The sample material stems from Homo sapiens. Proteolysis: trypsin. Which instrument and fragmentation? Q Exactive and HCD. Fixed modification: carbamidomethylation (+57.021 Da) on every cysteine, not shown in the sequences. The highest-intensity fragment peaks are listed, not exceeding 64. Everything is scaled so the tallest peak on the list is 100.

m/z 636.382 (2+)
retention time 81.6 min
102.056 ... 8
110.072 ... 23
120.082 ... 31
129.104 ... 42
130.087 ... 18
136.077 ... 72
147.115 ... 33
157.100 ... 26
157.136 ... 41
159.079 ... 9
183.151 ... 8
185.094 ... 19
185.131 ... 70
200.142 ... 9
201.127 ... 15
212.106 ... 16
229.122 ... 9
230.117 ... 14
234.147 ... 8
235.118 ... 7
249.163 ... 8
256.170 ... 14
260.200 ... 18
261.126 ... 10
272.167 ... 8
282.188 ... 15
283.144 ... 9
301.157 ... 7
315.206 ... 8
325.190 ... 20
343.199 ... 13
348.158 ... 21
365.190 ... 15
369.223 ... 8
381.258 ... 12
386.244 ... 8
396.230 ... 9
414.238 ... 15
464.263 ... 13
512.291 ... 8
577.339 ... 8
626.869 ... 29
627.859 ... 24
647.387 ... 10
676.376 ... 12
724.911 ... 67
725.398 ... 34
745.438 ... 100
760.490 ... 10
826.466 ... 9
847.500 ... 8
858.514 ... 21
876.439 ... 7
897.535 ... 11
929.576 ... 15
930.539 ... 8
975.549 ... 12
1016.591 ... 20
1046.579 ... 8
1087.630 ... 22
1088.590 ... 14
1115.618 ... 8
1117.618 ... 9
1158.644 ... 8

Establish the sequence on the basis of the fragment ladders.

Converting the precursor at m/z 636.382 (2+) to neutral mass gives 1270.749 Da.

y series, C-terminal end first, starting from the mass of water plus a proton (19.018):
y1 147.115: +128.097 = K
y2 234.147: +87.032 = S
y3 365.190: +131.043 = M
y4 464.263: +99.073 = V
y5 577.339: +113.076 = L/I
y7 745.438: +168.099 = a gap that fits A + P (order open)
y8 858.514: +113.076 = L/I
y10 1016.591: +158.077 = a gap that fits A + S, or G + T (order open)
y11 1087.630: +71.039 = A
From the last y ion to the intact peptide (MH+): 184.13 = a gap that fits A + L/I (order open)

b series (read from the N-terminus; start 1.007, a proton):
b2 185.131: +184.124 = a gap that fits A + L/I (order open)
b3 256.170: +71.039 = A
b4 343.199: +87.029 = S
b5 414.238: +71.039 = A

Together the steps give <184.124>ASAL<168.099>LVMSK, with each open stretch written as its mass. I and L are not distinguished.

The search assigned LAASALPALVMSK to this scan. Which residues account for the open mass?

184.124 Da is LA, whose residues add up to 184.121.
168.099 Da is PA, whose residues add up to 168.090.
The whole peptide comes to 1270.732 Da, against 1270.749 measured.

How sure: firm
Peak labels: 147.12 is y1 +K, 234.15 is y2 +S, 365.19 is y3 +M, 464.26 is y4 +V, 577.34 is y5 +L, 745.44 is y7 +PA, 858.51 is y8 +L, 929.58 is y9 +A, 1016.59 is y10 +S, 1087.63 is y11 +A, 1158.64 is y12 +A, 185.13 is b2 +LA, 256.17 is b3 +A, 343.20 is b4 +S, 414.24 is b5 +A, 129.10 is y1-H2O, 130.09 is y1-NH3, 348.16 is y3-NH3, 325.19 is b4-H2O, 396.23 is b5-H2O, 157.14 is a2, 315.21 is a4, 386.24 is a5, 627.86 is p-NH3²⁺, 159.08 is internal-AS, 212.11 is internal-AAS-H2O, 230.12 is internal-AAS